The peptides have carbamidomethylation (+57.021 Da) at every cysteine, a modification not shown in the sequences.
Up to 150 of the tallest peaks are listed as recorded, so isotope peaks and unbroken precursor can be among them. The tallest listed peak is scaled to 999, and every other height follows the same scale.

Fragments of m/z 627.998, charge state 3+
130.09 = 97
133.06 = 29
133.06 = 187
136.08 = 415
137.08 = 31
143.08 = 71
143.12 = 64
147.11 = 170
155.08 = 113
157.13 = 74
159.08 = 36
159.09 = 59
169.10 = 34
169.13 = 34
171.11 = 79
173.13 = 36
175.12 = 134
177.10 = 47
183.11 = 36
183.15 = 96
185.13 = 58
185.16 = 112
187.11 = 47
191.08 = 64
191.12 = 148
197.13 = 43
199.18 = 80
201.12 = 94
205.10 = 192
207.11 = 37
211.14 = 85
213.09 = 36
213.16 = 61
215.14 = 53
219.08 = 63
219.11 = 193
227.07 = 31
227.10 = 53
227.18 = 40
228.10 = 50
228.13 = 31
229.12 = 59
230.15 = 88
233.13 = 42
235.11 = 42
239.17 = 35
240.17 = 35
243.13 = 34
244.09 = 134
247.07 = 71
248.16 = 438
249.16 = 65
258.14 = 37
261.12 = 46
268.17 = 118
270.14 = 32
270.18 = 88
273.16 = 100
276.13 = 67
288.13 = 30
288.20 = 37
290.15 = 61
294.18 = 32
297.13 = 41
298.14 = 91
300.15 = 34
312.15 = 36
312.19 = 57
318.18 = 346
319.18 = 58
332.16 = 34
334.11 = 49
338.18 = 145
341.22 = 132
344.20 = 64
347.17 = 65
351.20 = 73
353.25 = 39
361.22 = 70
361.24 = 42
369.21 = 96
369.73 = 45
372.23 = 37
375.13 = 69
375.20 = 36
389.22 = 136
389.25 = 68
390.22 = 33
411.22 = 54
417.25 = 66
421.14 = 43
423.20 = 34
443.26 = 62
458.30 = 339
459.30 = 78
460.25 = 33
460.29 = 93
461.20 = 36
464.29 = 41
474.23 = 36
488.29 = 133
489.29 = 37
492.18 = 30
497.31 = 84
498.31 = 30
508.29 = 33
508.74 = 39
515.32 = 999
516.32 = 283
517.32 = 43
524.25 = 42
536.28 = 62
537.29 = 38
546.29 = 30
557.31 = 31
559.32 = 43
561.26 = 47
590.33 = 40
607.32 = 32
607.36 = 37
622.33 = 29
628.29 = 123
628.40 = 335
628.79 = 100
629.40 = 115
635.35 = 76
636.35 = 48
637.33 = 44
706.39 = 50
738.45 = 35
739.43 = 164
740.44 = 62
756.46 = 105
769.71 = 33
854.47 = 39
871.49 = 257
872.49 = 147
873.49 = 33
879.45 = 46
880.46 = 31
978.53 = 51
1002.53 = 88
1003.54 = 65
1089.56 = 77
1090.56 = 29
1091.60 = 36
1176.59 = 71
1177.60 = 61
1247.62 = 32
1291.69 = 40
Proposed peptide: FGLVAFASSMDQIGPLTK
Posterior probability: 0.99
Other possibilities: nothing close
Elemental formula: C86H136N20O25S
Monoisotopic mass: 1880.9706 Da
Matched intensity: 61%
Bond coverage: 15 of 17
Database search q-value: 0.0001
Protein match: Glutamyl-tRNA(Gln) amidotransferase subunit A (gatA, A3DE85)
Position in protein: 201-218
Precursor neutral mass: 1880.972 Da
Order not fixed by the main ion series: F1-G2, Q12-I13
Identified fragments:
  147.11 y1
  248.16 y2
  361.24 y3
  458.30 y4
  515.32 y5
  756.46 y7
  871.49 y8
  1002.53 y9
  1089.56 y10
  1176.59 y11
  1247.62 y12
  205.10 b2
  318.18 b3
  417.25 b4
  488.29 b5
  635.35 b6
  706.39 b7
  130.09 y1-NH3
  230.15 y2-H2O
  497.31 y5-H2O
  738.45 y7-H2O
  739.43 y7-NH3
  369.73 y7-H2O++
  854.47 y8-NH3
  177.10 a2
  389.25 a4
  460.29 a5
  607.36 a6
  622.33 p-NH3+++
  143.12 internal GL-CO
  155.08 internal GP
  159.08 internal AS
  171.11 internal GL
  183.15 internal PL-CO
  185.16 internal LV-CO
  191.08 internal SM-CO
  191.12 internal AF-CO
  197.13 internal LT-H2O
  211.14 internal PL
  213.16 internal LV
  215.14 internal LT
  219.08 internal SM
  219.11 internal AF
  244.09 internal DQ
  247.07 internal MD
  268.17 internal IGP
  270.18 internal GLV
  290.15 internal AFA
  294.18 internal PLT-H2O
  312.19 internal PLT
  334.11 internal SMD
  341.22 internal GLVA
  369.21 internal GPLT
  375.13 internal MDQ
  389.22 internal VAFA
  421.14 internal SSMD
  249.16 y2 iso1
  319.18 b3 iso1
  390.22 internal VAFA iso1
  459.30 y4 iso1
  489.29 b5 iso1
  498.31 y5-H2O iso1
  516.32 y5 iso1
  517.32 y5 iso2
  636.35 b6 iso1
  740.44 y7-NH3 iso1
  872.49 y8 iso1
  873.49 y8 iso2
  1090.56 y10 iso1
  1177.60 y11 iso1

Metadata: Experimental condition: organism: SEM1b microbial consortium (Ruminiclostridium thermocellum, Coprothermobacter proteolyticus, Methanothermobacter thermautotrophicus and others); material: cells from culture; medium: spruce cellulose medium; time: 18 h. Proteolysis: trypsin. MS instrument: Q Exactive | fragmentation: HCD.